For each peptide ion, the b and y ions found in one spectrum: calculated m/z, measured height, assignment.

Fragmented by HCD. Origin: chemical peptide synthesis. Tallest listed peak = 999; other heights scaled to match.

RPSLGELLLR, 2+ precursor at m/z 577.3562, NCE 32
mz:175.119; y:999; ann:y1 / mz:254.161; y:50; ann:b2 / mz:288.203; y:54; ann:y2
mz:320.674; y:23; ann:b6^2+ / mz:341.193; y:17; ann:b3 / mz:377.216; y:80; ann:b7^2+
mz:401.287; y:26; ann:y3 / mz:433.758; y:58; ann:b8^2+ / mz:454.277; y:23; ann:b4
mz:490.300; y:33; ann:b9^2+ / mz:499.306; y:182; ann:y9^2+ / mz:511.299; y:18; ann:b5
mz:514.371; y:320; ann:y4 / mz:640.341; y:384; ann:b6 / mz:643.414; y:20; ann:y5
mz:700.435; y:108; ann:y6 / mz:753.425; y:333; ann:b7 / mz:813.519; y:79; ann:y7
mz:866.509; y:386; ann:b8 / mz:900.551; y:149; ann:y8 / mz:979.594; y:307; ann:b9
mz:997.604; y:691; ann:y9

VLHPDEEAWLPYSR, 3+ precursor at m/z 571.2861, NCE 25
mz:175.119; y:6; ann:y1 / mz:261.637; y:250; ann:y4^2+ / mz:318.179; y:51; ann:y5^2+
mz:350.219; y:30; ann:b3 / mz:410.695; y:14; ann:b7^2+ / mz:411.219; y:13; ann:y6^2+
mz:425.214; y:39; ann:y3 / mz:446.214; y:23; ann:b8^2+ / mz:522.267; y:999; ann:y4
mz:539.254; y:112; ann:b9^2+ / mz:562.298; y:20; ann:b5 / mz:595.796; y:32; ann:b10^2+
mz:635.351; y:135; ann:y5 / mz:691.341; y:14; ann:b6 / mz:820.384; y:59; ann:b7
mz:821.430; y:77; ann:y6 / mz:891.421; y:270; ann:b8 / mz:1077.500; y:288; ann:b9
mz:1190.584; y:59; ann:b10

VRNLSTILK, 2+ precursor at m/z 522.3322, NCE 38
mz:147.113; y:647; ann:y1 / mz:242.156; y:9; ann:b4^2+ / mz:256.177; y:48; ann:b2
mz:260.197; y:370; ann:y2 / mz:285.672; y:16; ann:b5^2+ / mz:336.195; y:11; ann:b6^2+
mz:370.220; y:48; ann:b3 / mz:373.281; y:24; ann:y3 / mz:472.798; y:4; ann:y8^2+
mz:474.329; y:10; ann:y4 / mz:483.304; y:79; ann:b4 / mz:561.361; y:18; ann:y5
mz:570.336; y:111; ann:b5 / mz:671.383; y:999; ann:b6 / mz:674.445; y:6; ann:y6
mz:784.468; y:672; ann:b7 / mz:788.488; y:24; ann:y7 / mz:897.552; y:152; ann:b8

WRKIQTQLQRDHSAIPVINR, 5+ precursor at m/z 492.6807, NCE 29
mz:175.119; y:336; ann:y1 / mz:201.627; y:14; ann:y3^2+ / mz:289.162; y:124; ann:y2
mz:299.687; y:843; ann:y5^2+ / mz:356.229; y:17; ann:y6^2+ / mz:402.246; y:654; ann:y3
mz:407.240; y:17; ann:b6^2+ / mz:471.269; y:139; ann:b7^2+ / mz:485.272; y:108; ann:b11^3+
mz:501.314; y:338; ann:y4 / mz:527.811; y:45; ann:b8^2+ / mz:530.959; y:405; ann:b12^3+
mz:559.969; y:705; ann:b13^3+ / mz:561.307; y:21; ann:y10^2+ / mz:583.648; y:816; ann:b14^3+
mz:591.841; y:20; ann:b9^2+ / mz:598.367; y:999; ann:y5 / mz:621.343; y:175; ann:b15^3+
mz:727.405; y:71; ann:b11^2+ / mz:795.934; y:43; ann:b12^2+ / mz:874.969; y:119; ann:b14^2+

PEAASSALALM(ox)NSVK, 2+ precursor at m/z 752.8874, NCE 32
mz:147.113; y:176; ann:y1 / mz:227.103; y:999; ann:b2 / mz:246.181; y:38; ann:y2
mz:298.140; y:670; ann:b3 / mz:333.213; y:30; ann:y3 / mz:369.177; y:294; ann:b4
mz:446.252; y:30; ann:y8^2+ / mz:447.256; y:66; ann:y4 / mz:456.209; y:85; ann:b5
mz:707.376; y:163; ann:y6 / mz:727.362; y:59; ann:b8 / mz:778.413; y:247; ann:y7
mz:798.399; y:54; ann:b9 / mz:891.497; y:255; ann:y8 / mz:962.534; y:131; ann:y9
mz:1049.566; y:179; ann:y10 / mz:1136.598; y:216; ann:y11 / mz:1207.635; y:121; ann:y12
mz:1278.672; y:213; ann:y13 / mz:1407.715; y:72; ann:y14

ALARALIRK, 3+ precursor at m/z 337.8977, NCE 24
mz:147.113; y:12; ann:y1 / mz:185.128; y:44; ann:b2 / mz:303.214; y:3; ann:y2
mz:378.764; y:14; ann:y6^2+ / mz:412.267; y:7; ann:b4 / mz:414.282; y:999; ann:y7^2+
mz:416.298; y:27; ann:y3 / mz:433.290; y:7; ann:b8^2+ / mz:470.824; y:510; ann:y8^2+
mz:483.304; y:7; ann:b5 / mz:529.382; y:5; ann:y4 / mz:596.388; y:4; ann:b6
mz:600.419; y:10; ann:y5

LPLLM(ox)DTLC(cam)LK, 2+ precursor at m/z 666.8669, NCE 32
mz:147.113; y:114; ann:y1 / mz:211.144; y:575; ann:b2 / mz:260.197; y:94; ann:y2
mz:324.228; y:300; ann:b3 / mz:420.228; y:164; ann:y3 / mz:437.312; y:62; ann:b4
mz:448.714; y:20; ann:y7^2+ / mz:505.256; y:61; ann:y8^2+ / mz:533.312; y:59; ann:y4
mz:561.799; y:37; ann:y9^2+ / mz:584.348; y:21; ann:b5 / mz:610.325; y:999; ann:y10^2+
mz:634.359; y:141; ann:y5 / mz:699.375; y:25; ann:b6 / mz:749.386; y:179; ann:y6
mz:800.422; y:58; ann:b7 / mz:896.422; y:271; ann:y7 / mz:913.506; y:31; ann:b8
mz:1009.506; y:326; ann:y8 / mz:1073.537; y:26; ann:b9 / mz:1122.590; y:188; ann:y9
mz:1186.621; y:4; ann:b10 / mz:1219.642; y:49; ann:y10

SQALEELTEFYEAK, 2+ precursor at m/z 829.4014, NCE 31
mz:147.113; y:44; ann:y1 / mz:216.098; y:999; ann:b2 / mz:218.150; y:143; ann:y2
mz:287.135; y:916; ann:b3 / mz:347.193; y:104; ann:y3 / mz:400.219; y:73; ann:b4
mz:510.256; y:228; ann:y4 / mz:529.262; y:49; ann:b5 / mz:657.324; y:262; ann:y5
mz:658.304; y:49; ann:b6 / mz:771.388; y:10; ann:b7 / mz:786.367; y:157; ann:y6
mz:872.436; y:6; ann:b8 / mz:887.415; y:317; ann:y7 / mz:1000.499; y:214; ann:y8
mz:1129.541; y:262; ann:y9 / mz:1148.547; y:5; ann:b10 / mz:1258.584; y:346; ann:y10
mz:1371.668; y:186; ann:y11 / mz:1442.705; y:235; ann:y12

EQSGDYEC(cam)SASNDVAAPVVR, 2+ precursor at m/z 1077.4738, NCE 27
mz:175.119; y:105; ann:y1 / mz:258.108; y:73; ann:b2 / mz:274.187; y:85; ann:y2
mz:345.140; y:24; ann:b3 / mz:373.256; y:17; ann:y3 / mz:402.162; y:9; ann:b4
mz:470.309; y:999; ann:y4 / mz:517.189; y:38; ann:b5 / mz:541.346; y:408; ann:y5
mz:612.383; y:412; ann:y6 / mz:673.330; y:7; ann:y13^2+ / mz:680.252; y:64; ann:b6
mz:711.451; y:135; ann:y7 / mz:809.295; y:75; ann:b7 / mz:819.383; y:14; ann:y15^2+
mz:826.478; y:105; ann:y8 / mz:940.521; y:116; ann:y9 / mz:948.923; y:38; ann:y18^2+
mz:969.325; y:29; ann:b8 / mz:1012.953; y:11; ann:y19^2+ / mz:1027.553; y:307; ann:y10
mz:1056.357; y:22; ann:b9 / mz:1098.590; y:184; ann:y11 / mz:1127.395; y:39; ann:b10
mz:1185.622; y:237; ann:y12 / mz:1214.427; y:14; ann:b11 / mz:1345.653; y:290; ann:y13
mz:1443.496; y:23; ann:b13 / mz:1474.695; y:172; ann:y14 / mz:1542.565; y:22; ann:b14
mz:1613.602; y:26; ann:b15 / mz:1637.759; y:56; ann:y15 / mz:1684.639; y:32; ann:b16
mz:1752.786; y:21; ann:y16 / mz:1809.807; y:24; ann:y17 / mz:1896.839; y:35; ann:y18

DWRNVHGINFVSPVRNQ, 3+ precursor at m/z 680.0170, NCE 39
mz:147.076; y:383; ann:y1 / mz:261.119; y:50; ann:y2 / mz:302.114; y:39; ann:b2
mz:307.174; y:79; ann:y5^2+ / mz:404.696; y:439; ann:b6^2+ / mz:417.220; y:69; ann:y3
mz:433.207; y:999; ann:b7^2+ / mz:458.215; y:89; ann:b3 / mz:489.749; y:234; ann:b8^2+
mz:516.289; y:71; ann:y4 / mz:546.770; y:437; ann:b9^2+ / mz:613.342; y:457; ann:y5
mz:620.305; y:75; ann:b10^2+ / mz:671.326; y:453; ann:b5 / mz:700.374; y:924; ann:y6
mz:799.442; y:408; ann:y7 / mz:808.385; y:198; ann:b6 / mz:865.406; y:159; ann:b7
mz:946.510; y:208; ann:y8 / mz:978.490; y:61; ann:b8 / mz:1060.553; y:304; ann:y9
mz:1092.533; y:46; ann:b9 / mz:1230.659; y:101; ann:y11

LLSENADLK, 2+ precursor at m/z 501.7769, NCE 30
mz:147.113; y:93; ann:y1 / mz:227.175; y:209; ann:b2 / mz:260.197; y:184; ann:y2
mz:314.207; y:30; ann:b3 / mz:375.224; y:48; ann:y3 / mz:388.693; y:5; ann:y7^2+
mz:445.235; y:30; ann:y8^2+ / mz:446.261; y:41; ann:y4 / mz:560.304; y:134; ann:y5
mz:689.346; y:95; ann:y6 / mz:743.357; y:21; ann:b7 / mz:776.378; y:999; ann:y7
mz:889.463; y:202; ann:y8

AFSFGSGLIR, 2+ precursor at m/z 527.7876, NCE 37
mz:175.119; y:159; ann:y1 / mz:219.113; y:293; ann:b2 / mz:288.203; y:31; ann:y2
mz:306.145; y:81; ann:b3 / mz:375.219; y:7; ann:y7^2+ / mz:401.287; y:18; ann:y3
mz:458.309; y:100; ann:y4 / mz:545.341; y:164; ann:y5 / mz:602.362; y:806; ann:y6
mz:749.430; y:402; ann:y7 / mz:836.462; y:999; ann:y8 / mz:983.531; y:19; ann:y9

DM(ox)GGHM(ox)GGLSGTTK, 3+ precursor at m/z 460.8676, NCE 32
mz:147.113; y:441; ann:y1 / mz:247.134; y:88; ann:y5^2+ / mz:248.160; y:327; ann:y2
mz:263.070; y:180; ann:b2 / mz:331.107; y:43; ann:b6^2+ / mz:349.208; y:99; ann:y3
mz:406.230; y:342; ann:y4 / mz:434.216; y:48; ann:y9^2+ / mz:493.262; y:999; ann:y5
mz:502.745; y:191; ann:y10^2+ / mz:514.171; y:57; ann:b5 / mz:531.256; y:264; ann:y11^2+
mz:559.767; y:741; ann:y12^2+ / mz:606.346; y:187; ann:y6 / mz:663.367; y:216; ann:y7
mz:720.389; y:730; ann:y8 / mz:775.250; y:60; ann:b8 / mz:867.424; y:232; ann:y9